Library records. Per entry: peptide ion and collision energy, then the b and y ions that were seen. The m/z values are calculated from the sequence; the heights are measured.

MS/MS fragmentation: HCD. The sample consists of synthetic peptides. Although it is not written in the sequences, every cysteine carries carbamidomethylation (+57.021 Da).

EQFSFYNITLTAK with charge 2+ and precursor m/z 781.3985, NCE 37
147.113,3462 [y1] 218.150,4038 [y2] 258.108,10000 [b2]
319.198,8076 [y3] 405.177,1154 [b3] 432.282,4231 [y4]
533.329,8076 [y5] 646.413,2307 [y6] 760.456,3655 [y7]
923.520,3845 [y8] 1070.588,1346 [y9] 1157.620,1923 [y10]
1304.688,769 [y11]

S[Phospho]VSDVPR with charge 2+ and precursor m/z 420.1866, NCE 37
175.119,5200 [y1] 267.074,100 [b2] 272.172,9502 [y2]
371.240,10000 [y3] 486.267,1801 [y4] 573.299,4700 [y5]
672.367,300 [y6]

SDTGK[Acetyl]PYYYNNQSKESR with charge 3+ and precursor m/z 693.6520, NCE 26
203.066,200 [b2] 262.151,200 [y2] 304.114,200 [b3]
531.241,700 [b5] 563.268,200 [y9++] 644.799,500 [y10++]
726.331,400 [y11++] 774.857,10000 [y12++] 859.910,400 [y13++]
888.421,700 [y14++] 938.945,400 [y15++] 962.465,200 [y8]
1125.528,200 [y9] 1288.592,200 [y10]

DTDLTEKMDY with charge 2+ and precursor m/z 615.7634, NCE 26
182.081,4500 [y1] 217.082,4399 [b2] 297.108,2300 [y2]
332.109,7598 [b3] 402.193,200 [b7++] 428.149,300 [y3]
445.193,1500 [b4] 525.226,400 [b9++] 546.241,1200 [b5]
556.244,1899 [y4] 675.283,300 [b6] 685.286,3301 [y5]
786.334,10000 [y6] 803.378,400 [b7] 899.418,3101 [y7]
934.419,2600 [b8] 1014.445,5400 [y8] 1049.446,5400 [b9]

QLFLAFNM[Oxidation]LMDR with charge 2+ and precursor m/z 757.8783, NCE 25
175.119,900 [y1] 242.150,4900 [b2] 290.146,1300 [y2]
389.218,4600 [b3] 421.186,1100 [y3] 471.712,400 [y7++]
502.302,1400 [b4] 507.231,600 [y8++] 534.270,900 [y4]
563.773,1000 [y9++] 573.340,1100 [b5] 637.307,1801 [y10++]
681.306,1000 [y5] 693.849,300 [y11++] 720.408,300 [b6]
795.349,4399 [y6] 942.417,8901 [y7] 1013.454,10000 [y8]
1126.538,4500 [y9] 1273.607,8701 [y10] 1386.691,300 [y11]

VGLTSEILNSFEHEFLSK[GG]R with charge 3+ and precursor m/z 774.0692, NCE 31
157.097,1300 [b2] 175.119,600 [y1] 270.181,1700 [b3]
371.229,1300 [b4] 417.257,300 [y2] 458.261,200 [b5]
504.289,1100 [y3] 515.775,700 [y7++] 580.296,200 [y8++]
587.304,500 [b6] 617.373,700 [y4] 653.831,400 [y9++]
697.347,1400 [y10++] 700.388,300 [b7] 754.368,3999 [y11++]
764.441,1300 [y5] 810.910,6299 [y12++] 867.452,5298 [y13++]
893.484,1000 [y6] 931.973,4099 [y14++] 975.489,10000 [y15++]
1026.013,8999 [y16++] 1030.543,1200 [y7] 1073.544,200 [b18++]
1082.555,900 [y17++] 1111.066,3000 [y18++] 1159.585,700 [y8]
1306.654,300 [y9] 1393.686,400 [y10] 1507.729,400 [y11]
1620.813,200 [y12]

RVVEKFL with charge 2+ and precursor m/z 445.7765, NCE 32
132.102,1000 [y1] 256.177,300 [b2] 279.170,2700 [y2]
355.245,1600 [b3] 380.229,4299 [b6++] 407.265,200 [y3]
484.288,5200 [b4] 612.383,10000 [b5] 759.451,600 [b6]

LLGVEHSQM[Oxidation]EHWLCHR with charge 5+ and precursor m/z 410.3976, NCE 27
175.119,2400 [y1] 227.175,1100 [b2] 236.608,100 [y3++]
312.178,1100 [y2] 386.190,1400 [y5++] 454.719,1300 [y6++]
467.205,200 [y10+++] 472.209,2600 [y3] 512.891,3601 [y11+++]
519.240,500 [y7++] 555.905,3999 [y12+++] 585.293,3401 [y4]
588.928,1600 [y13+++] 592.758,1400 [y8++] 607.935,10000 [y14+++]
656.787,400 [y9++] 700.303,4600 [y10++] 768.833,1300 [y11++]
771.372,2700 [y5] 833.354,700 [y12++] 908.431,200 [y6]

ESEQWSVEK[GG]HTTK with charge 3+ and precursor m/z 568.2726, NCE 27
147.113,500 [y1] 217.082,600 [b2] 248.160,400 [y2]
349.208,500 [y3] 364.706,400 [y5++] 429.227,1200 [y6++]
478.762,1801 [y7++] 486.267,700 [y4] 522.278,9102 [y8++]
615.317,10000 [y9++] 679.347,2300 [y10++] 728.405,800 [y5]
743.868,1899 [y11++] 787.384,1500 [y12++] 857.448,1300 [y6]
956.516,500 [y7] 1043.548,700 [y8] 1229.627,100 [y9]

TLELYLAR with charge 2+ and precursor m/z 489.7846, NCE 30
175.119,600 [y1] 215.139,3799 [b2] 246.156,600 [y2]
261.655,200 [y4++] 344.182,1300 [b3] 359.240,900 [y3]
439.261,100 [y7++] 457.266,200 [b4] 522.303,2900 [y4]
635.388,3701 [y5] 764.430,10000 [y6] 877.514,400 [y7]

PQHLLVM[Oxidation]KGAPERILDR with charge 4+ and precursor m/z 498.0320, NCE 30
175.119,1724 [y1] 226.119,1724 [b2] 295.176,345 [b5++]
336.711,517 [y5++] 344.711,345 [b6++] 363.178,690 [b3]
385.560,172 [y10+++] 434.571,517 [y11+++] 449.759,517 [y7++]
467.594,345 [y12+++] 476.262,1207 [b4] 482.276,10000 [b8++]
485.277,517 [y8++] 505.289,345 [y13+++] 513.788,4138 [y9++]
516.314,172 [y4] 542.984,172 [y14+++] 577.836,1724 [y10++]
588.670,1207 [y15+++] 589.346,4482 [b5] 651.353,690 [y11++]
688.414,517 [b6] 700.888,345 [y12++] 757.430,345 [y13++]

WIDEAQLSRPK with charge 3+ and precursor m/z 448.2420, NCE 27
147.113,200 [y1] 244.166,1200 [y2] 300.171,900 [b2]
300.695,800 [y5++] 364.724,600 [y6++] 400.243,1899 [y7++]
415.198,300 [b3] 464.764,1801 [y8++] 487.299,7500 [y4]
522.278,10000 [y9++] 544.240,600 [b4] 578.820,7202 [y10++]
598.807,100 [b10++] 600.383,7402 [y5] 615.277,1000 [b5]
728.441,1700 [y6] 743.336,200 [b6] 799.478,1100 [y7]
928.521,200 [y8] 1043.548,200 [y9]

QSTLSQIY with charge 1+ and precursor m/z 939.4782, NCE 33
182.081,2000 [y1] 216.098,10000 [b2] 295.165,1400 [y2]
317.146,3799 [b3] 423.224,400 [y3] 430.230,2200 [b4]
517.262,1700 [b5] 645.320,2000 [b6] 758.404,800 [b7]

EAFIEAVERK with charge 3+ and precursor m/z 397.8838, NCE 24
147.113,300 [y1] 152.111,200 [y2++] 201.087,600 [b2]
266.166,600 [y4++] 301.685,1899 [y5++] 303.214,800 [y2]
348.155,100 [b3] 366.206,6602 [y6++] 422.748,10000 [y7++]
432.257,1700 [y3] 461.239,200 [b4] 496.282,7002 [y8++]
531.325,1600 [y4] 531.801,900 [y9++] 602.362,3401 [y5]
731.405,3501 [y6] 844.489,200 [y7]